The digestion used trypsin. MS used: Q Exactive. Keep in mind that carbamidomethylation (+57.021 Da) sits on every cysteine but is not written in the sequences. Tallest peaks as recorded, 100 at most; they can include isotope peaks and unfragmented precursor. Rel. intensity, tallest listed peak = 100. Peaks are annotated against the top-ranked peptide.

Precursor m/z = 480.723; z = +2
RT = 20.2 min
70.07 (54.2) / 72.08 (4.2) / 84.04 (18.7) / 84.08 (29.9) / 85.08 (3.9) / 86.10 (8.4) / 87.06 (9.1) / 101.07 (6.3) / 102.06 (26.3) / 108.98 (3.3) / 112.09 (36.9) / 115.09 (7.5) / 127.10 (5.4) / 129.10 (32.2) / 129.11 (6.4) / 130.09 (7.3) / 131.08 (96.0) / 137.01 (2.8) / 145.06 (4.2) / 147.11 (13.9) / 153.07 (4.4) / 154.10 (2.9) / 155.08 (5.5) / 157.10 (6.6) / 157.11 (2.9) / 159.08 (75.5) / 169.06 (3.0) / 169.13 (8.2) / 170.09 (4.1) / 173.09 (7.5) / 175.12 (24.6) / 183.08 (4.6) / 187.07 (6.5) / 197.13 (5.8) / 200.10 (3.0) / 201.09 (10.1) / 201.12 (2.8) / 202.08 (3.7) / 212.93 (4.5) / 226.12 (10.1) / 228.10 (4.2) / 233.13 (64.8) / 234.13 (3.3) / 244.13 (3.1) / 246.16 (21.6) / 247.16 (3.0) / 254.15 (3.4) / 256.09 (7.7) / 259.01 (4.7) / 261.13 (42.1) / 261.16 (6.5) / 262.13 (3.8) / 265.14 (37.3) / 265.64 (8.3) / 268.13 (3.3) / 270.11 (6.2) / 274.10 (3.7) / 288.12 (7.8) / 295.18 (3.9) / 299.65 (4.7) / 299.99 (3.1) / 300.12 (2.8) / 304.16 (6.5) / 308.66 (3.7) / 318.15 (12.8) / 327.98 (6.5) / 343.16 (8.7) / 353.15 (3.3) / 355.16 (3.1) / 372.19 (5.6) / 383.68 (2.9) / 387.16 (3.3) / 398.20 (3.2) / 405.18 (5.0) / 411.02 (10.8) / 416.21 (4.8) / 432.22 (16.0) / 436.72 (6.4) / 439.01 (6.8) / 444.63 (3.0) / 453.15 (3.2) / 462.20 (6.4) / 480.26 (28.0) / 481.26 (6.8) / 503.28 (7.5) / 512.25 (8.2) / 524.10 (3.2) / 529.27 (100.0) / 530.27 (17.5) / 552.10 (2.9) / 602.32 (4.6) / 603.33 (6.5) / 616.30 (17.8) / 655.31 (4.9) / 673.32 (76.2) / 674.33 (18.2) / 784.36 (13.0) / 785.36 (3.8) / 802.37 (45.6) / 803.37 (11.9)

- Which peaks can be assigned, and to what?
  m/z 70.07: immonium P
m/z 84.04: immonium E-H2O
m/z 102.06: immonium E
m/z 112.09: immonium R-NH3
m/z 129.11: immonium R
m/z 131.08: a2
m/z 145.06: int. GS
m/z 155.08: int. PG
m/z 157.11: y1-H2O
m/z 159.08: b2
m/z 169.06: int. EG-H2O
m/z 173.09: int. AE-CO
m/z 175.12: y1
m/z 183.08: int. AE-H2O
m/z 187.07: int. EG
m/z 201.09: int. AE
m/z 226.12: int. PGA
m/z 256.09: int. EGS-H2O
m/z 265.14: y5(2+)
m/z 265.64: y5(2+)+i
m/z 270.11: b3-H2O
m/z 274.10: int. EGS
m/z 288.12: b3
m/z 299.65: y6-H2O(2+)
m/z 304.16: y2
m/z 308.66: y6(2+)
m/z 355.16: int. PGAE
m/z 432.22: y4
m/z 512.25: y5-NH3
m/z 529.27: y5
m/z 530.27: y5+i
m/z 616.30: y6
m/z 655.31: y7-H2O
m/z 673.32: y7
m/z 674.33: y7+i
m/z 784.36: y8-H2O
m/z 785.36: y8-H2O+i
m/z 802.37: y8
m/z 803.37: y8+i

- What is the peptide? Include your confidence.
  * SAEGSPGAER [0.99]

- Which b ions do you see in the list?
  b2 and b3.

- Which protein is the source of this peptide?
  A-kinase anchor protein 5 (AKAP5, H9EXM2, Macaca mulatta), residues 18 to 27; number of other genes with the same peptide: 1.

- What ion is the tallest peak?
  The ion y5 accounts for m/z 529.27: the last 5 residues (PGAER), charge 1+.

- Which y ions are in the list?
  y1, y2, y4, y5, y6, y7 and y8.